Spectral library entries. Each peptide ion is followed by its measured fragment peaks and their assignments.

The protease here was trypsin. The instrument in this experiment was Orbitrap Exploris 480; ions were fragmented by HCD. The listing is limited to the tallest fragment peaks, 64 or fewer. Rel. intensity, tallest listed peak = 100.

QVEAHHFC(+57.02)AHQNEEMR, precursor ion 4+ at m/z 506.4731
101.071 | 25 a1
102.055 | 31 immonium E
110.072 | 94 immonium H
120.081 | 9 immonium F
129.103 | 14
175.120 | 13 y1
181.109 | 5 internal AH-CO
182.129 | 8
183.113 | 67
200.140 | 17 a2
209.104 | 11 internal AH
210.125 | 5 b2-H2O
211.108 | 10 b2-NH3
306.160 | 31 y2
338.145 | 5 internal EAH
340.148 | 5 b3-NH3
342.664 | 6 b6-H2O++
391.179 | 11
394.672 | 14 y6-H2O++
406.185 | 5
406.518 | 7 b10+++
410.203 | 9 b4-H2O
435.202 | 12 y3
443.198 | 9
445.185 | 7
445.435 | 5
472.207 | 11 y7++
481.201 | 14
486.872 | 28 y11+++
497.713 | 22
497.963 | 31
498.211 | 25
501.970 | 65 precursor-H2O++++
502.219 | 100 precursor-NH3++++
502.469 | 73 precursor-NH3++++ isotope
519.270 | 8
520.257 | 5
526.882 | 5
531.735 | 5 b9-H2O++
532.557 | 19 y12+++
547.261 | 13 b5-H2O
556.237 | 20 y13+++
564.246 | 16 y4
586.265 | 11
586.762 | 17
587.257 | 13
587.570 | 10
587.743 | 13 y9++
593.248 | 29
599.251 | 31 y14+++
632.275 | 10 y15+++
652.755 | 6
653.259 | 8
661.273 | 33 y10++
669.289 | 10
678.288 | 36 y5
685.305 | 5 b6-NH3
721.293 | 8 y11-NH3++
721.800 | 8 b12-NH3++
729.805 | 32 y11++
789.324 | 8 y6-NH3
806.347 | 20 y6
943.403 | 5 y7
1063.452 | 9 b9-NH3
Estimated probability: 0.99

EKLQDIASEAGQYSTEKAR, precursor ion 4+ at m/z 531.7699
101.071 | 27 immonium Q
102.055 | 55 a1
104.053 | 9
110.072 | 12
120.081 | 37
129.067 | 14 internal AG
129.103 | 58
136.076 | 22 immonium Y
143.118 | 9
157.134 | 11 internal IA-CO
175.119 | 21 y1
185.130 | 10 internal IA
186.087 | 16 internal GQ
187.145 | 12
189.087 | 22 internal ST
199.071 | 16 internal SE-H2O
199.181 | 9
201.124 | 18
217.082 | 40 internal SE
227.066 | 9
240.135 | 16 b2-H2O
245.076 | 10
257.125 | 15 internal AGQ
270.108 | 11 internal ASE-H2O
288.119 | 13 internal ASE
323.687 | 23
341.201 | 16
346.118 | 11
374.252 | 10 y3
427.723 | 17 y7++
483.239 | 20 y8-NH3++
491.751 | 9 y8++
514.274 | 10
520.263 | 70 y9++
522.770 | 13
523.264 | 14
555.781 | 100 y10++
579.277 | 10
596.303 | 34 b5-H2O
603.307 | 9
603.812 | 13
604.333 | 26
611.297 | 20 y11-H2O++
614.315 | 54 b5
620.302 | 36 y11++
646.371 | 33
655.315 | 9
663.819 | 86 y12++
680.853 | 14
690.331 | 19 y13-H2O++
691.374 | 57 y6
699.336 | 49 y13++
703.870 | 25
704.371 | 50
709.392 | 17 b6-H2O
727.402 | 18 b6
739.890 | 18
798.440 | 10 b7
818.390 | 9
854.438 | 54 y7
862.443 | 9
863.452 | 11
1039.519 | 19 y9
1110.561 | 12 y10
Estimated probability: 0.99